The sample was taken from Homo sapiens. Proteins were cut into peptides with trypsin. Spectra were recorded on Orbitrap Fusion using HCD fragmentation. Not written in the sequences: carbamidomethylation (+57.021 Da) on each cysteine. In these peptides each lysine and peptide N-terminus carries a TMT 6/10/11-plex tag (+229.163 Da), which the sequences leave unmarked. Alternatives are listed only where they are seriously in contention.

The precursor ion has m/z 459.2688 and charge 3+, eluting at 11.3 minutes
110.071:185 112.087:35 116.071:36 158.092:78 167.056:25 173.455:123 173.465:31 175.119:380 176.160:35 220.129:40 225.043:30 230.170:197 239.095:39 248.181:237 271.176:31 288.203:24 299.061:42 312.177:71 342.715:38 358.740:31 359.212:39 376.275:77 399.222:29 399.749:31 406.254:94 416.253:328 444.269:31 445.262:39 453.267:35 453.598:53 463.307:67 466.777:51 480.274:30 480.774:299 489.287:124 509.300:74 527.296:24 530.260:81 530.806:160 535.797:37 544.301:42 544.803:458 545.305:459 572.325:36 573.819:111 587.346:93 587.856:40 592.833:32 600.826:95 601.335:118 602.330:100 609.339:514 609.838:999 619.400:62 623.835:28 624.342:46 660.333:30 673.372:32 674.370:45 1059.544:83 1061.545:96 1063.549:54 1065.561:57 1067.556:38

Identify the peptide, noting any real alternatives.
EKDEQIR, probability 99%

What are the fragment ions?
175.119 → y1
288.203 → y2
545.305 → y4
660.333 → y5
509.300 → y6(2+)
359.212 → b1
358.740 → b2(2+)
416.253 → b3(2+)
480.774 → b4(2+)
544.803 → b5(2+)
158.092 → y1-17
271.176 → y2-17
527.296 → y4-18
535.797 → b5-18(2+)
592.833 → b6-17(2+)
453.267 → parent-18(3+)
453.598 → parent-17(3+)
112.087 → imm R-17
230.170 → intact tag

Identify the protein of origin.
TATA element modulatory factor (TMF1, P82094), residues 550 to 556.

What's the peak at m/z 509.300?
m/z 509.300: y6(2+), the last 6 residues (KDEQIR), charge 2+.